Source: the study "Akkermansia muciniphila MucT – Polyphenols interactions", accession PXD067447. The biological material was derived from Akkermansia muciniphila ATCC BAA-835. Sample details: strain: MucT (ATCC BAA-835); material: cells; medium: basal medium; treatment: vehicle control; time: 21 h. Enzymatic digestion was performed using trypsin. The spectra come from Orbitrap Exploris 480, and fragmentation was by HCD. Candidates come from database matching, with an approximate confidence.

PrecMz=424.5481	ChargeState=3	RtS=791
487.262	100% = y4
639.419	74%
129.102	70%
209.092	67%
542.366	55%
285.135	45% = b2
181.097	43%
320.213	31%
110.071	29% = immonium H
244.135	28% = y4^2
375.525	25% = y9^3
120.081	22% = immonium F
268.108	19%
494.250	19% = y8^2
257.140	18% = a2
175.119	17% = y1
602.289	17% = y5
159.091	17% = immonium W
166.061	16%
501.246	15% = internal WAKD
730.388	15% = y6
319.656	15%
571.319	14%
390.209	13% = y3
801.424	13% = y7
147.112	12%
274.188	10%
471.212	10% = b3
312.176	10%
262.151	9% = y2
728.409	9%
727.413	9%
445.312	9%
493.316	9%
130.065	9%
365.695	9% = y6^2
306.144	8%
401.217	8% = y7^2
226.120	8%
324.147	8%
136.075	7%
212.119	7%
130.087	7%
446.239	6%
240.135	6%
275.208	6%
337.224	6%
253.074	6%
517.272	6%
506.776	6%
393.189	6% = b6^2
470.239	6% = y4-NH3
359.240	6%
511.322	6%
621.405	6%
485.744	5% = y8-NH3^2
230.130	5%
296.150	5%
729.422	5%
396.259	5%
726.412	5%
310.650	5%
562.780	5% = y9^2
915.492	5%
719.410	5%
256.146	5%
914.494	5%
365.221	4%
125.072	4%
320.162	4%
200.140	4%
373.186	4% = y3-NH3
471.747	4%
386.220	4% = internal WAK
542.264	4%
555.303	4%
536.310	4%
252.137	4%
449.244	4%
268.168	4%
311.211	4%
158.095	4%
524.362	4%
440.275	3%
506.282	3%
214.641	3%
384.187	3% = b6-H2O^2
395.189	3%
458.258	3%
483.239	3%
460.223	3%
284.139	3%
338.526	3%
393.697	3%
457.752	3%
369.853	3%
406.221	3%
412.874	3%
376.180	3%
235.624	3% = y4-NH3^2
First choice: FHWAKDPQSR
Probability correct: 0.99
Modified residues: none
Calculated monoisotopic mass: 1270.6207 Da
Bond coverage: 9 of 9
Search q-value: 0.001
Protein: beta-galactosidase (Amuc_0824, B2UQC2)
Order not fixed by the main ion series: none